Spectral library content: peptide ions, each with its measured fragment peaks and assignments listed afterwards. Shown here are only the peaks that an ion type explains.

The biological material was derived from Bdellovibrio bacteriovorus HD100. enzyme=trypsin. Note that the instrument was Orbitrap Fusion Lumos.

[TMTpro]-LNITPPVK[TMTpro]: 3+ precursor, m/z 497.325
215.139 = 0.025 = internal IT, 305.214 = 0.128 = cleaved tag, 324.224 = 0.381 = y3 2+
372.750 = 0.656 = y4 2+, 390.303 = 0.062 = a1, 418.298 = 0.269 = b1
451.319 = 0.512 = y1, 504.347 = 0.060 = a2, 532.341 = 1.000 = b2
550.388 = 0.270 = y2, 617.429 = 0.171 = a3, 645.424 = 0.356 = b3
647.443 = 0.562 = y3, 728.461 = 0.095 = b4-H2O, 744.492 = 0.372 = y4
746.472 = 0.197 = b4
Chance of being right: 99%